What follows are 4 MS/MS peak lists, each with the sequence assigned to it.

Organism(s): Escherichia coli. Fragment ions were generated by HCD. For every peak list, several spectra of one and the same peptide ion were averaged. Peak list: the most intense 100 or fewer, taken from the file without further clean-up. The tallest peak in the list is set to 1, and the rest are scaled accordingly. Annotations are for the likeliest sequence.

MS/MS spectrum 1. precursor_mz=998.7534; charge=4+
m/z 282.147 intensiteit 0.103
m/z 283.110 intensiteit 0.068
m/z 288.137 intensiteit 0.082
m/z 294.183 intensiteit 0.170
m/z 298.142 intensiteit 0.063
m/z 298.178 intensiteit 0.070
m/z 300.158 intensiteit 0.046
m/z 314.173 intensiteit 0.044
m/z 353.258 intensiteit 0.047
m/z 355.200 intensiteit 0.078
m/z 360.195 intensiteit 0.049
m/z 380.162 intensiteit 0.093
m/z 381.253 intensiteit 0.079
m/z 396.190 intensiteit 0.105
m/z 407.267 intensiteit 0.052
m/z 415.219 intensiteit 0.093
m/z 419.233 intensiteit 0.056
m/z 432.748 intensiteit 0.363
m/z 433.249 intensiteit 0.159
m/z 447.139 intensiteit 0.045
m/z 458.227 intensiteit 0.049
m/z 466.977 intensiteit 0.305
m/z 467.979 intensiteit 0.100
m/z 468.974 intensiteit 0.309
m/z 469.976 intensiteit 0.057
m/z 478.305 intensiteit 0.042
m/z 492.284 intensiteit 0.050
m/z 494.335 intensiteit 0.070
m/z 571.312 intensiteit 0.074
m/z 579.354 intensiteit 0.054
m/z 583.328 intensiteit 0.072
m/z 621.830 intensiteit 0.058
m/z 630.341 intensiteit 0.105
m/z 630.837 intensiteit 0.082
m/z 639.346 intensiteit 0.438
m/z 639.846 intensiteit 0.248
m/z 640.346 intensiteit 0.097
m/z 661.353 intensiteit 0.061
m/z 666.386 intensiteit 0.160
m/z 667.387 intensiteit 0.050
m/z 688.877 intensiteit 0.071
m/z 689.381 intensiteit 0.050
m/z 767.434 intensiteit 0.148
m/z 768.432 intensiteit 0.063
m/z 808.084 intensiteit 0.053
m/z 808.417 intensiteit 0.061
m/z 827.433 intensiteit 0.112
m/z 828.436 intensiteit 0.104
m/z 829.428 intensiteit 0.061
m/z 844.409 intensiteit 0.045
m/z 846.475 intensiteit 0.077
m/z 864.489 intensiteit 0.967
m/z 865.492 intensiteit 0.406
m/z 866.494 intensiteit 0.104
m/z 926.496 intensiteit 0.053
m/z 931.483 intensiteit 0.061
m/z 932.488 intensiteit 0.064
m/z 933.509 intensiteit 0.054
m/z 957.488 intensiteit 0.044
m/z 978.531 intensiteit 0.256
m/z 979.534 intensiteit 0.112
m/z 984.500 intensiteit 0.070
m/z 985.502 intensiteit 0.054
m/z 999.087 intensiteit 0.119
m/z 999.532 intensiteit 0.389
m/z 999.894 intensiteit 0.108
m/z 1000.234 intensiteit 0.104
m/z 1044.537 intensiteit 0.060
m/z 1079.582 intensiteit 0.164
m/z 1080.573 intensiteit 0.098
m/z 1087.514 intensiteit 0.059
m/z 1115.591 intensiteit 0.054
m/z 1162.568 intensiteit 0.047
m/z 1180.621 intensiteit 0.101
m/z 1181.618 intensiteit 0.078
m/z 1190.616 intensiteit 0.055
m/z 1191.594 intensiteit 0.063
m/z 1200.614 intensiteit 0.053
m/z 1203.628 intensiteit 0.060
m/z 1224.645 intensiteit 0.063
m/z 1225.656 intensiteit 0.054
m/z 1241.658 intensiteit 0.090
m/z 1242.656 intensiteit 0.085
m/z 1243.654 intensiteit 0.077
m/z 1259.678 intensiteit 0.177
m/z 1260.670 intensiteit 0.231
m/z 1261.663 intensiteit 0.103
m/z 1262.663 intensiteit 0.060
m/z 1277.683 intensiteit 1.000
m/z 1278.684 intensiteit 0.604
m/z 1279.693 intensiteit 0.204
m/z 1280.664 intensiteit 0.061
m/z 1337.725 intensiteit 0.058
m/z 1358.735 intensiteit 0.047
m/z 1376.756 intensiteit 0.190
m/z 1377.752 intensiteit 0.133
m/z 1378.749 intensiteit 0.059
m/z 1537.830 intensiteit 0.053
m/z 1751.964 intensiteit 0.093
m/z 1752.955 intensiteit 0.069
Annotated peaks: 294.18 y2 | 407.27 y3 | 478.31 y4 | 579.35 y5 | 666.39 y6 | 767.43 y7 | 864.49 y8 | 432.75 y8(2+) | 978.53 y9 | 1079.58 y10 | 1180.62 y11 | 1277.68 y12 | 639.35 y12(2+) | 1376.76 y13 | 688.88 y13(2+) | 846.48 y8-H2O | 1259.68 y12-H2O | 630.34 y12-H2O(2+) | 1358.74 y13-H2O | 282.15 int PTT-H2O | 298.14 int AEP | 298.18 int VPT | 300.16 int PTT | 314.17 int IAE | 381.25 int PIGI | 415.22 int TIAE | 419.23 int FGTI | 433.25 int TAIF | 447.14 int SEDD | 458.23 int PTSTA | 494.34 int PIGII | 571.31 int PTSTAI | 630.84 y12-H2O(2+)+i | 639.85 y12(2+)+i | 640.35 y12(2+)+2i | 667.39 y6+i | 689.38 y13(2+)+i | 768.43 y7+i | 865.49 y8+i | 866.49 y8+2i | 979.53 y9+i | 1080.57 y10+i | 1181.62 y11+i | 1260.67 y12-H2O+i | 1261.66 y12-H2O+2i | 1262.66 y12-H2O+3i | 1278.68 y12+i | 1279.69 y12+2i | 1377.75 y13+i | 1378.75 y13+2i
Leading candidate: C(pyrocam)GVLSEDDTFGTITIAEPIGIIC(cam)GIVPTTNPTSTAIFK - 90%
Modifications: cyclised carbamidomethylation on C1 and carbamidomethylation on C23
Calculated mass: 3990.9846 Da
Backbone bonds with an ion: 12 of 37
From protein: Bifunctional aldehyde-alcohol dehydrogenase AdhE (adhE, P0A9Q7)
Protein positions: 86-123

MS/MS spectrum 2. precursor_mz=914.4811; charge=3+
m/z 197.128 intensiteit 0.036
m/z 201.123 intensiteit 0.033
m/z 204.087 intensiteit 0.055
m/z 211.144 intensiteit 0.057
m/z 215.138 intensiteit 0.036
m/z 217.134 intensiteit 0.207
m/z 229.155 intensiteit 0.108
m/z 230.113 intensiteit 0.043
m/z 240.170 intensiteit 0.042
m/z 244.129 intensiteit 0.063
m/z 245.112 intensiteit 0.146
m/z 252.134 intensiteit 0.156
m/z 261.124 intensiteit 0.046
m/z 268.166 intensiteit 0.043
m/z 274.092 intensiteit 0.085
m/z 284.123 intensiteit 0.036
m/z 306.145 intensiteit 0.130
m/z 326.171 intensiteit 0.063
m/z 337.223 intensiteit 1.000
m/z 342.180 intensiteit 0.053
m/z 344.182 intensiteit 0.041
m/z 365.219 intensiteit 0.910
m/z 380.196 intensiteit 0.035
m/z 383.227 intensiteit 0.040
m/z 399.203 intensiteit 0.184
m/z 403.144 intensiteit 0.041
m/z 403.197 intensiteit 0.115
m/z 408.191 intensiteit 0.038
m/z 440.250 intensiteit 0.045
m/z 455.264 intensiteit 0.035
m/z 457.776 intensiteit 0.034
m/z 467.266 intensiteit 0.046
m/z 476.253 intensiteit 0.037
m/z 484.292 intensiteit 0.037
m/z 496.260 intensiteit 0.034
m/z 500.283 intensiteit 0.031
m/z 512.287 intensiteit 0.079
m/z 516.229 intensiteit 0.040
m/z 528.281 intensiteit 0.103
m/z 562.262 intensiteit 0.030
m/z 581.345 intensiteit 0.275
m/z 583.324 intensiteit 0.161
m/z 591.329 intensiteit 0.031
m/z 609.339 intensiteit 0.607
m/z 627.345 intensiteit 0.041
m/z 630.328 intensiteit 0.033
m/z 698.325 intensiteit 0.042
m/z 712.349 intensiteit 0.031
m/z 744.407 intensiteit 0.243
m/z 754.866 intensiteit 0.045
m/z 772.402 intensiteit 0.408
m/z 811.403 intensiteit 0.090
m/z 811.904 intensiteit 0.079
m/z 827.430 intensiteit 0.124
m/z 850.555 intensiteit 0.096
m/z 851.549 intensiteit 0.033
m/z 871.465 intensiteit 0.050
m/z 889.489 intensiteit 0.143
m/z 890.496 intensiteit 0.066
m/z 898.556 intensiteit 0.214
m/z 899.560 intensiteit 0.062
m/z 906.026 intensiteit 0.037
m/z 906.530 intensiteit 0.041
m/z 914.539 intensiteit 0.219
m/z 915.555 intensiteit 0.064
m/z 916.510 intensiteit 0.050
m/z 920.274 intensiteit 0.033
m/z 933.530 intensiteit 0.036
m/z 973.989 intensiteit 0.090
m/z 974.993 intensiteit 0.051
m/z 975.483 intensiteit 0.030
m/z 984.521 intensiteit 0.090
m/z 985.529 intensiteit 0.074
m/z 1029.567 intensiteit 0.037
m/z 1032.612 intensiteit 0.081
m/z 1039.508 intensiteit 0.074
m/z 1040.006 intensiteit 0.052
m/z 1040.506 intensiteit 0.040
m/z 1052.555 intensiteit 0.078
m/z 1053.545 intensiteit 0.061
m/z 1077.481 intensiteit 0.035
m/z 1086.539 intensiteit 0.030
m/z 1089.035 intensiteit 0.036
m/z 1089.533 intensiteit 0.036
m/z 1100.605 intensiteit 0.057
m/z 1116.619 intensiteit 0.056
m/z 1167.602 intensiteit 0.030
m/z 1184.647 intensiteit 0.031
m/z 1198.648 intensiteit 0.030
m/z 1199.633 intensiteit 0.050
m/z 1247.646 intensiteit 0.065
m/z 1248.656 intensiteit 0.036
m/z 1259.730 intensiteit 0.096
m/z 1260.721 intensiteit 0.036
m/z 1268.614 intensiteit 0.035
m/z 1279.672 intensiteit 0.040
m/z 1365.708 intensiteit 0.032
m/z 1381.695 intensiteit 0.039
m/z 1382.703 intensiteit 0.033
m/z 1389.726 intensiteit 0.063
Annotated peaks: 898.56 y8 | 1100.61 y10 | 1247.65 y11 | 1268.61 b12 | 1381.70 b13 | 1086.54 y20-NH3(2+) | 268.17 b5-H2O(2+) | 201.12 a2 | 899.56 y8+i | 1248.66 y11+i | 1382.70 b13+i
Leading candidate: DLKPVVEM(ox)GPDALIM(ox)SDPGLIMLVR - 85%
Modifications: oxidation on M8 and oxidation on M15
Calculated mass: 2740.4213 Da
Backbone bonds with an ion: 5 of 24
From protein: tRNA hydroxylation protein P (trhP, P76403)
Protein positions: 81-105

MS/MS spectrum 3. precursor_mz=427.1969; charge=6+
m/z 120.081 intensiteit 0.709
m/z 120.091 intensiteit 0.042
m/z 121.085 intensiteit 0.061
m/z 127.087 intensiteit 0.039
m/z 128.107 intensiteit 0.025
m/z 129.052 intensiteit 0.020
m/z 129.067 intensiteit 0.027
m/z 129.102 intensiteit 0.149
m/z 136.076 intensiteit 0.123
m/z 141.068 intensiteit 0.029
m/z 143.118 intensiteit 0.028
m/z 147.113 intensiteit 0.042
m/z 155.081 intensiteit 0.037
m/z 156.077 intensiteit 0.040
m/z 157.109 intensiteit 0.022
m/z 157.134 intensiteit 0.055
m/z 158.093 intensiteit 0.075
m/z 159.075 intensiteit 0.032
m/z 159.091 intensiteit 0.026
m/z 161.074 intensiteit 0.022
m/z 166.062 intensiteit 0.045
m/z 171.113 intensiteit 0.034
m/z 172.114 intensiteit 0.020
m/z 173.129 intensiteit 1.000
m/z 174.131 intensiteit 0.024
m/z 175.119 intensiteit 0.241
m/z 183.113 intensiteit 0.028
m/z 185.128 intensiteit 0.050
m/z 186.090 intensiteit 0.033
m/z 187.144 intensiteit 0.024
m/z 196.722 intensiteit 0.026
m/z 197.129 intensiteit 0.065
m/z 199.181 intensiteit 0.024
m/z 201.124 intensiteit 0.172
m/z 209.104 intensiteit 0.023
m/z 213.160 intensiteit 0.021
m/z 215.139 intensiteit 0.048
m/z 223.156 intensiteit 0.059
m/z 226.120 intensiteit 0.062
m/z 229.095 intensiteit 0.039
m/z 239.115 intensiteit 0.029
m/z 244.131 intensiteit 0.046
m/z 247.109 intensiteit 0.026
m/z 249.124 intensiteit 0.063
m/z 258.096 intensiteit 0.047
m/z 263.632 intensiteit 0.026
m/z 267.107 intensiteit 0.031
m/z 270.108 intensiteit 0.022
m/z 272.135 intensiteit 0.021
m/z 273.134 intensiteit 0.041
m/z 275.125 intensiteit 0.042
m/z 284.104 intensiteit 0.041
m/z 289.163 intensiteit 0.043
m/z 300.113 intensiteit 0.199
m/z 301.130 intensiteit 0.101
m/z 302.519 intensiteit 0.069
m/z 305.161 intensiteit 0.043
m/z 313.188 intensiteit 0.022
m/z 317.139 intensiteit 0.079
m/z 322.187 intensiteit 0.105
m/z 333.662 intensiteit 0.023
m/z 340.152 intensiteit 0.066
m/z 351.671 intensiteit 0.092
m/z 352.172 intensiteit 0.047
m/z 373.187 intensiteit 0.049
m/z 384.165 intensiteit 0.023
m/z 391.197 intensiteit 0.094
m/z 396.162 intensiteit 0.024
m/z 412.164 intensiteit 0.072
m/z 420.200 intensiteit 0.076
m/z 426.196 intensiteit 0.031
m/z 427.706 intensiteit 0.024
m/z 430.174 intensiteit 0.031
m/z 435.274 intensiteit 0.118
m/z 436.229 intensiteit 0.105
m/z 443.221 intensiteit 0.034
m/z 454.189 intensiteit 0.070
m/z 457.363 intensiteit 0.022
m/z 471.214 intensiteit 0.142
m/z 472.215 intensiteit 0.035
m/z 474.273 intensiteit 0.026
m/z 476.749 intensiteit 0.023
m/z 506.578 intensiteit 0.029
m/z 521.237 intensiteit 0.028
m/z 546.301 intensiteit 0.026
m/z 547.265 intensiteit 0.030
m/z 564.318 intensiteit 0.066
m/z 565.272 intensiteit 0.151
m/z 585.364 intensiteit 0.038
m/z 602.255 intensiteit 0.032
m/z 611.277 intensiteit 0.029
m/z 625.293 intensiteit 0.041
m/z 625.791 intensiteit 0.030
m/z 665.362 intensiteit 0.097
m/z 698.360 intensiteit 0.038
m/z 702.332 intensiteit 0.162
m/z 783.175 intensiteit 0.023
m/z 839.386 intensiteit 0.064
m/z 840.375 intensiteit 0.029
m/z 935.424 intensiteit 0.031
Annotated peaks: 175.12 y1 | 289.16 y2 | 436.23 y3 | 565.27 y4 | 702.33 y5 | 351.67 y5(2+) | 839.39 y6 | 420.20 y6(2+) | 506.58 y12(3+) | 317.14 b2 | 159.08 b2(2+) | 471.21 b4 | 602.26 b5 | 157.11 y1-H2O | 158.09 y1-NH3 | 272.14 y2-NH3 | 547.27 y4-H2O | 625.29 y10-H2O(2+) | 300.11 b2-NH3 | 454.19 b4-NH3 | 443.22 a4 | 412.16 int EYH-H2O | 430.17 int EYH | 120.08 imm F | 136.08 imm Y | 121.09 imm F+i | 352.17 y5(2+)+i | 472.22 b4+i | 625.79 y10-H2O(2+)+i
Leading candidate: C(cam)RPGMFEYHLEGEIHHEFNR - 99%
Modifications: carbamidomethylation on C1
Calculated mass: 2557.1379 Da
Backbone bonds with an ion: 10 of 19
From protein: Xaa-Pro aminopeptidase (pepP, P15034)
Protein positions: 203-222

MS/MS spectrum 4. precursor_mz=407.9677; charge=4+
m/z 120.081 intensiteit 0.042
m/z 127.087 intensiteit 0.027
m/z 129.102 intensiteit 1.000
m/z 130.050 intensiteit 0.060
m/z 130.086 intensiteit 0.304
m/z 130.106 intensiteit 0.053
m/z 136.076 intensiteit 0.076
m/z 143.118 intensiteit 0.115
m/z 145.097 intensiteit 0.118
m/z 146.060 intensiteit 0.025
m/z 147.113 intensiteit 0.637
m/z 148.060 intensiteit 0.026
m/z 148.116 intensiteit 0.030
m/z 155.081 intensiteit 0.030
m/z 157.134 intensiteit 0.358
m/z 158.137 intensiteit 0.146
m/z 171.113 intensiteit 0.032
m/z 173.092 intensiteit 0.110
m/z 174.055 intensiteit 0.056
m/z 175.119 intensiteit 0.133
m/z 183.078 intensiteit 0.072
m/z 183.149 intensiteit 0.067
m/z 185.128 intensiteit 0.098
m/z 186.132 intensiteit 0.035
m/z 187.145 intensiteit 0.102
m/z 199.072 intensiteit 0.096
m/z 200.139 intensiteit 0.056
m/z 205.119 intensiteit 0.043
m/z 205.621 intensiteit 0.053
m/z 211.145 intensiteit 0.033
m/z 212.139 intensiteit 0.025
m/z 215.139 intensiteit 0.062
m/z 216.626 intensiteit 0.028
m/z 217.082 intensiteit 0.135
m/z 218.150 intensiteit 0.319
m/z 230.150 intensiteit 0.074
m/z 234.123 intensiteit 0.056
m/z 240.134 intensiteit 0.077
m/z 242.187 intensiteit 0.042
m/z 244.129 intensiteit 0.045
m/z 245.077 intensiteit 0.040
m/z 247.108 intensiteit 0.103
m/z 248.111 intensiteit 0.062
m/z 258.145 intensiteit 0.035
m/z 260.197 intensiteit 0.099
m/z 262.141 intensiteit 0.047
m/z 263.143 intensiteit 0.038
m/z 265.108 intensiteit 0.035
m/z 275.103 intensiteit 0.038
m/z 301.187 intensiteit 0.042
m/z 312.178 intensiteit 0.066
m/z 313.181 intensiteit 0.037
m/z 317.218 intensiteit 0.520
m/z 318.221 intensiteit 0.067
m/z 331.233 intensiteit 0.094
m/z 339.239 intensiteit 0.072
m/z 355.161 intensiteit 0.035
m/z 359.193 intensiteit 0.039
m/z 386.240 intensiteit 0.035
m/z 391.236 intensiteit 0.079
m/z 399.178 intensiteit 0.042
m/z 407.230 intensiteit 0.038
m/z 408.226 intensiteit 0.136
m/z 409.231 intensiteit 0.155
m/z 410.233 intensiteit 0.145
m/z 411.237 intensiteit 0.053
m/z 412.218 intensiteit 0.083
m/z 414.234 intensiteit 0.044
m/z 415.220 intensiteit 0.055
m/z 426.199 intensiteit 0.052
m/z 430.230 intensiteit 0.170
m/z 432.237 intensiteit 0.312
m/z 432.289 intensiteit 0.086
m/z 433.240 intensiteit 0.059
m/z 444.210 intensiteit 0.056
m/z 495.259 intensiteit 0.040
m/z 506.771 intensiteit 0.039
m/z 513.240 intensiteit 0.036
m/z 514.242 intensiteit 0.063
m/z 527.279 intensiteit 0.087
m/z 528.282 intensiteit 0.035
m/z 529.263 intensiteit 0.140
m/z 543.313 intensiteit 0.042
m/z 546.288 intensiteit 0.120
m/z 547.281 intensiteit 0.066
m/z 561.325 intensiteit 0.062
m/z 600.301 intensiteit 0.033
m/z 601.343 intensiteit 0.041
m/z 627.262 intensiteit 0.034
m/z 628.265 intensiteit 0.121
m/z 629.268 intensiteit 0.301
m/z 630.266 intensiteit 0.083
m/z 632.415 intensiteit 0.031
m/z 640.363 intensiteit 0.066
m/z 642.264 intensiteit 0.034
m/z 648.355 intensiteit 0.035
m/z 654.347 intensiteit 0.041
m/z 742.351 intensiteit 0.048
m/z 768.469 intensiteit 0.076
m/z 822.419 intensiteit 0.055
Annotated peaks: 147.11 y1 | 260.20 y2 | 317.22 y3 | 216.63 y4(2+) | 546.29 y5 | 173.09 b2 | 301.19 b3 | 430.23 b4 | 527.28 b5 | 640.36 b6 | 768.47 b7 | 506.77 b9(2+) | 129.10 y1-H2O | 130.09 y1-NH3 | 242.19 y2-H2O | 414.23 y4-H2O | 415.22 y4-NH3 | 529.26 y5-NH3 | 155.08 b2-H2O | 412.22 b4-H2O | 145.10 a2 | 339.24 int PIK | 359.19 int TKE | 444.21 int KN(deam)EA | 654.35 int PIKN(deam)EA | 130.11 y1-H2O+i | 148.12 y1+i | 318.22 y3+i | 528.28 b5+i
Leading candidate: ATKEPIKN(deam)EANN(deam)GLK - 90% / ATKEPIKNEAN(deam)N(deam)GLK - 10%
Modifications: deamidation on N8 and deamidation on N12
Calculated mass: 1627.8417 Da
Backbone bonds with an ion: 12 of 14
From protein: Peptidyl-prolyl cis-trans isomerase B (ppiB, P23869)
Protein positions: 63-77